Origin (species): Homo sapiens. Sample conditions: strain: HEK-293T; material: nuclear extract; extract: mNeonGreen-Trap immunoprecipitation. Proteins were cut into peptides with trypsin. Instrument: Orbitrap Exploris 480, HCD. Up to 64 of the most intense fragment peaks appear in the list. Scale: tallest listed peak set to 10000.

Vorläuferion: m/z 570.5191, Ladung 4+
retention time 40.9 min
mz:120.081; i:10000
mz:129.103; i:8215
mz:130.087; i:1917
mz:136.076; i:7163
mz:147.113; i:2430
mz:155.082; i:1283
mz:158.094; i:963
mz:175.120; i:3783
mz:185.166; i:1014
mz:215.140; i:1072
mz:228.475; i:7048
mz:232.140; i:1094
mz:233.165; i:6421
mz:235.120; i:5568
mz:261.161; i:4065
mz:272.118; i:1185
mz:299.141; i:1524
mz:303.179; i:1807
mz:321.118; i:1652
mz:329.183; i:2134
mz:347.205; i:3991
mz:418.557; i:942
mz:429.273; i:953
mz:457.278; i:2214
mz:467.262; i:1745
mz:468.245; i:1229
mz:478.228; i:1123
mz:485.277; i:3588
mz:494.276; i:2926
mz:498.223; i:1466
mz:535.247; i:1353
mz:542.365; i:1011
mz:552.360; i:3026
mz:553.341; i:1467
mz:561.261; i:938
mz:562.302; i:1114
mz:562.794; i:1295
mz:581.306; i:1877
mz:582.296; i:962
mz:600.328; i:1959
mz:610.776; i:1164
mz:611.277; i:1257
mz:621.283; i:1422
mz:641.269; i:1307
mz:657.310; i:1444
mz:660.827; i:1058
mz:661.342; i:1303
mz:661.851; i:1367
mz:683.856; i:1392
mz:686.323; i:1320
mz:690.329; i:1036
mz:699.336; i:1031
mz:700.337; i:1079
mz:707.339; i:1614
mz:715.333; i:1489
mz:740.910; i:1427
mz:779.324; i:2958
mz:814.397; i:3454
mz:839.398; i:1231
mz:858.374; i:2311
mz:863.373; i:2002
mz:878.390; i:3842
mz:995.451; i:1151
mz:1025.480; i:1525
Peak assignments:
- 175.120: y_1 +R
- 347.205: y_3 +AT
- 494.276: y_4 +F
- 581.306: y_5 +S
- 235.120: b_2 +HP
- 863.373: b_8
- 707.339: b_13^2
- 158.094: y_1-NH3
- 700.337: y_13-NH3^2
- 120.081: immonium F
Match: HPGSFDVVHVKDANGNSFATR with an aluminium ion in place of three protons (+23.958 Da); the site is not settled (prob. 0.40)
Observed mass: 2278.047 Da